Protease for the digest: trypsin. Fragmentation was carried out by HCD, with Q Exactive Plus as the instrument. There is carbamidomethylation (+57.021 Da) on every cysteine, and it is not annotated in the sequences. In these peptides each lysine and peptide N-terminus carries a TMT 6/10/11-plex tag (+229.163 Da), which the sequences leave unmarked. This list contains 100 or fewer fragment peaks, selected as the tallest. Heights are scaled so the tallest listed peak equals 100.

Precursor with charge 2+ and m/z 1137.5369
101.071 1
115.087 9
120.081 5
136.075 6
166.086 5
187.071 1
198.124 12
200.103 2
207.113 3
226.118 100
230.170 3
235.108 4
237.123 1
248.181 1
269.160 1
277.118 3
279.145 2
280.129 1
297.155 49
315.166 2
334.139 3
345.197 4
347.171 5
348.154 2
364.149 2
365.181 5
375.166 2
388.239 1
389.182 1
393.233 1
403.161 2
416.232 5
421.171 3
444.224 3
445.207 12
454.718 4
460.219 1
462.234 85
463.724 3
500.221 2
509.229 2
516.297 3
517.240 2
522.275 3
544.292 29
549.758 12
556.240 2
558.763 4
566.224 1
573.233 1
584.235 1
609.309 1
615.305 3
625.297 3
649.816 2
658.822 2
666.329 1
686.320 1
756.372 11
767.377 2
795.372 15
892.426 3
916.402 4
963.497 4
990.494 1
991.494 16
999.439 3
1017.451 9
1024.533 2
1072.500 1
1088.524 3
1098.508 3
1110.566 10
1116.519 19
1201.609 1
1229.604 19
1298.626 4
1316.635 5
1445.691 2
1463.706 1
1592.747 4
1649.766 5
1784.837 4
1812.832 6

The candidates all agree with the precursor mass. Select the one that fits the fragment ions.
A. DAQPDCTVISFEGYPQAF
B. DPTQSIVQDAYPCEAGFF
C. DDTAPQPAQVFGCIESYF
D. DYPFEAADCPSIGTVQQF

The answer is DAQPDCTVISFEGYPQAF, option A. Matched b and y ions by option: 18 for A, 2 for B, 3 for C and 2 for D.

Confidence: confident
Assigned peaks: {"immonium Q": 101.071, "immonium F": 120.081, "immonium Y": 136.075, "y_1": 166.086, "EG internal": 187.071, "QP-CO internal": 198.124, "AQ internal": 200.103, "SF-CO internal": 207.113, "QP internal": 226.118, "intact tag": 230.170, "SF internal": 235.108, "y_2": 237.123, "FE internal": 277.118, "AQP internal": 297.155, "FEG internal": 334.139, "b_1": 345.197, "y_3-H2O": 347.171, "y_3-NH3": 348.154, "SFE internal": 364.149, "y_3": 365.181, "a_2": 388.239, "YPQ internal": 389.182, "b_2": 416.232, "SFEG internal": 421.171, "y_4-H2O": 444.224, "y_4-NH3": 445.207, "YPQA internal": 460.219, "y_4": 462.234, "a_3": 516.297, "b_3": 544.292, "PDCTV internal": 573.233, "y_5": 625.297, "PDCTVI internal": 686.320, "b_5": 756.372, "b_6": 916.402, "b_7-H2O": 999.439, "b_7": 1017.451, "a_8": 1088.524, "b_8-H2O": 1098.508, "b_8": 1116.519, "a_9": 1201.609, "b_9": 1229.604, "b_10-H2O": 1298.626, "b_10": 1316.635, "b_11-H2O": 1445.691, "b_11": 1463.706, "b_12": 1592.747, "b_13": 1649.766, "a_14": 1784.837, "b_14": 1812.832}